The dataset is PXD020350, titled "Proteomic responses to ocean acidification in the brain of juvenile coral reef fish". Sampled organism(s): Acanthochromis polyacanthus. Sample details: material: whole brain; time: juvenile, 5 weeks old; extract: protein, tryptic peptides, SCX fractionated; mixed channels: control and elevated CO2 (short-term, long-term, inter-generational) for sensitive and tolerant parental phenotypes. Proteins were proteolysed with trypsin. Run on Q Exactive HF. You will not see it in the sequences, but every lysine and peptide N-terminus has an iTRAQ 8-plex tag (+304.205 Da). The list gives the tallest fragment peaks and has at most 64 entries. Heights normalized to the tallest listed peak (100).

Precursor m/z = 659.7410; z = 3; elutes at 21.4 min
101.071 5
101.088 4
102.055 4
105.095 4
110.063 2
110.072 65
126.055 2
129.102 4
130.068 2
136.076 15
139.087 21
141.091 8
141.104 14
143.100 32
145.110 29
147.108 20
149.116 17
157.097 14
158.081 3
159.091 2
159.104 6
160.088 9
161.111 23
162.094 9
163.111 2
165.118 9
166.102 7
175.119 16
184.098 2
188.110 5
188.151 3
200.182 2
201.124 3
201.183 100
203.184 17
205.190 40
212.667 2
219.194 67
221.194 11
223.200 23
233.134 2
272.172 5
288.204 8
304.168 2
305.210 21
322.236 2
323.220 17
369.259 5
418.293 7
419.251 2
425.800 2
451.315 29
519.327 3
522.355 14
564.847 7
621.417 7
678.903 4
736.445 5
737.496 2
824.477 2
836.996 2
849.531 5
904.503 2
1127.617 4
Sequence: KLYDIDVAK
Assignment confidence: very likely
Next best: none in contention
Theoretical neutral mass: 1976.2074 Da
Error: -3.2 ppm
Matched intensity: 15%
Backbone bonds with an ion: 7 of 8
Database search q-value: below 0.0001
Protein: Large ribosomal subunit protein uL23 (A0A3Q1FJ62)
Position in protein: 129-137
Order not shown by the fragments: Y3-D4
Peak annotations: imm. Y (136.076), cleaved tag (305.210), b1^2 (369.259), b2^2 (425.800), y1 (451.315), y2 (522.355), b4^2 (564.847), y3 (621.417), b6^2 (678.903), y4 (736.445), y5 (849.531), y7 (1127.617)